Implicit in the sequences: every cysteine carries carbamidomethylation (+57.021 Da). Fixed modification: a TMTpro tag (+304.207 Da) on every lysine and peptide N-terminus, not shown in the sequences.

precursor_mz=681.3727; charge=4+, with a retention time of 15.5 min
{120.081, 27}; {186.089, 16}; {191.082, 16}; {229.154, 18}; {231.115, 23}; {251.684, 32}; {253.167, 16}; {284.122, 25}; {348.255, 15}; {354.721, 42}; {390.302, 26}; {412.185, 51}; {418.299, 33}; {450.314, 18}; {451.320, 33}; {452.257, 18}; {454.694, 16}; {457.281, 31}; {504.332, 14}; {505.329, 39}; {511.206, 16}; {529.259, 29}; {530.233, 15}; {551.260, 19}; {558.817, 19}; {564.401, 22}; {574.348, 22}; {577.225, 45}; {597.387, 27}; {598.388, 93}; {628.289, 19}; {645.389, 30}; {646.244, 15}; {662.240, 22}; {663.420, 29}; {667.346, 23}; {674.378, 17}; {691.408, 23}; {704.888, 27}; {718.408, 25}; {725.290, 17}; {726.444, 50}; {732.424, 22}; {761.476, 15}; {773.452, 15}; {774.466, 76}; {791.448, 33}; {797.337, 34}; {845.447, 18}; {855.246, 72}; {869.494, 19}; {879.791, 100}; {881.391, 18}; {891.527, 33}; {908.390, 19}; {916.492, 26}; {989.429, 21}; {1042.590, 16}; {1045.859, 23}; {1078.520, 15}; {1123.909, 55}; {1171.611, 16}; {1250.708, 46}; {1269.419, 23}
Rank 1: LSWTVPEGQFDSFVVQFK [90%]
Calculated mass: 2721.4663 Da
Precursor error: -1.7 ppm
Cleavages seen: 7 of 17
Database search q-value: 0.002
Taxon: Homo sapiens
Precursor neutral mass: 2721.462 Da
Labelled peaks: imm. F (120.081); PEG internal (284.122); a1 (390.302); PEGQ internal (412.185); b1 (418.299); y1 (451.320); b2 (505.329); y2 (598.388); a3 (663.420); b3 (691.408); y3 (726.444); b5 (891.527); y13^2+ (916.492)

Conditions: Sample organism: Homo sapiens. Recorded for this sample: run type: fraction series; material: spinal cord tissue; extract: high-pH reversed-phase peptide fraction; fraction: 23. The enzyme used for digestion was trypsin. Acquisition: HCD on Orbitrap Astral.